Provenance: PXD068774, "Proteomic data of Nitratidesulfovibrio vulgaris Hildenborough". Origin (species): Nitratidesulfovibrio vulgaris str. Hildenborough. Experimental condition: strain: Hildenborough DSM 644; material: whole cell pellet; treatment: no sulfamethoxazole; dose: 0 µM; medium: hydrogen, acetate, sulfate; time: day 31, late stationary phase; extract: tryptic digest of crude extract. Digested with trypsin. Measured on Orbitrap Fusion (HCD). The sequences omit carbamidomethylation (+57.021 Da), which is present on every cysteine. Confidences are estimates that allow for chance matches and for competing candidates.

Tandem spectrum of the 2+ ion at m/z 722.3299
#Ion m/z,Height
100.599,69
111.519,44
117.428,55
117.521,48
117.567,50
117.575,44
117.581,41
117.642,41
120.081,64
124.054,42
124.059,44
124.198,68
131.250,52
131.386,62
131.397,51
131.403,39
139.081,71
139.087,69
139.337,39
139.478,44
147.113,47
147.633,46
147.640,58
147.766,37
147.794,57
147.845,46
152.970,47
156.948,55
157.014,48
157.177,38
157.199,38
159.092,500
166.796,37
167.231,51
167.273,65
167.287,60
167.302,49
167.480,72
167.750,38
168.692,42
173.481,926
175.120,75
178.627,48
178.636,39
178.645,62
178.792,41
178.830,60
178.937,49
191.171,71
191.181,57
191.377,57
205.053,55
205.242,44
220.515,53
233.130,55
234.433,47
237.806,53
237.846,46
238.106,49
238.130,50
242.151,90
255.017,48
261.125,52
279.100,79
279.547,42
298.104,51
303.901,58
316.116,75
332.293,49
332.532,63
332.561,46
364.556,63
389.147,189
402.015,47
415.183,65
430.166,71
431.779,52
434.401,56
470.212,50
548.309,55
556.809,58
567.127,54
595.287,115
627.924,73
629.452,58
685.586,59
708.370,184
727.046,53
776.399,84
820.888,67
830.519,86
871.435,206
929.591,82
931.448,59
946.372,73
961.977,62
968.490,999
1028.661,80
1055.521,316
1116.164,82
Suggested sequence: SDWSPYLGDFTR
ID confidence: high
Modified residues: none | Elemental formula: C66H90N16O21 | Theoretical neutral mass: 1442.6466 Da | Mass error: -1.0 ppm | Share of listed intensity explained: 31% | Protein match: Organic solvent tolerance protein, putative (DVU_0954, Q72DH5) | Location: 647-658 | Protein's organism: Nitratidesulfovibrio vulgaris | Neutral mass: 1442.645 Da | Residues whose order the peaks leave open: S1-W3, G8-T11
Fragment annotation: 968.490 y8; 159.092 immonium W; 1055.521 y9; 871.435 y7; 389.147 b3; 708.370 y6; 595.287 y5; 175.120 y1; 120.081 immonium F